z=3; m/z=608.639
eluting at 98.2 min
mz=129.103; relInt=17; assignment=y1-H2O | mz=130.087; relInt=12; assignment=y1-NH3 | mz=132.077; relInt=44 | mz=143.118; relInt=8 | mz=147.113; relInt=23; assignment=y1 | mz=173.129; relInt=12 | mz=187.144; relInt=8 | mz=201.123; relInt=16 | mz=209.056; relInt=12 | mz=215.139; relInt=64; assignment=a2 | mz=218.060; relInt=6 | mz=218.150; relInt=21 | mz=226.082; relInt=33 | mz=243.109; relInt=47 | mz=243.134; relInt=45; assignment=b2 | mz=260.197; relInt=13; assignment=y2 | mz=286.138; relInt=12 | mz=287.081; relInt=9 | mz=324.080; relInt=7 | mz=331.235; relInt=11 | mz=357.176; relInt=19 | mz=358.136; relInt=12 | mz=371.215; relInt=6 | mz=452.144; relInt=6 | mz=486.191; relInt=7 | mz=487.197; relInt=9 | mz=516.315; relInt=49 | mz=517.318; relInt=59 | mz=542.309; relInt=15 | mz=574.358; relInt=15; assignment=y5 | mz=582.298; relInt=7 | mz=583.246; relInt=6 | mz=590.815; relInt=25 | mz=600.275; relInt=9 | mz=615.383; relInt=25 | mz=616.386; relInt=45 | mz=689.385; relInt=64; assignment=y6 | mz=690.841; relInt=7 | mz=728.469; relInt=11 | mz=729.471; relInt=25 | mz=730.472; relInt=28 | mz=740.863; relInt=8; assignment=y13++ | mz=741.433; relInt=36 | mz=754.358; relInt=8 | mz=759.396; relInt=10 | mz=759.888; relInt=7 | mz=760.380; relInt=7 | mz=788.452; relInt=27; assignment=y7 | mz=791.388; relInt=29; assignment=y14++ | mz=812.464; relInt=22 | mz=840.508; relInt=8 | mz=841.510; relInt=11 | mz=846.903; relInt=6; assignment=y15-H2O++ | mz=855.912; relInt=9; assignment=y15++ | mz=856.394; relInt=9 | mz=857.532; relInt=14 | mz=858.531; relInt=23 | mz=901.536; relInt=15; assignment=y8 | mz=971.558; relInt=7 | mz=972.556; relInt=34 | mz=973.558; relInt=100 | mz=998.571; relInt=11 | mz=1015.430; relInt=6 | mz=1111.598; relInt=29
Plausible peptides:
#1 IETTDDTM(+15.99)LVN(+0.98)GKEIK (prob. 99%)
Calculated mass: 1822.8870 Da
Measured neutral mass: 1822.895 Da
Order taken from the database: T4-M8, G12-E14

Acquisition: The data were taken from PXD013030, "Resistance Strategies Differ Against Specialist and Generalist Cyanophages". Recorded for this sample: organism: Synechococcus; treatment: cyanophage infection. Protease: trypsin. Instrument: Q Exactive (fragmentation by HCD).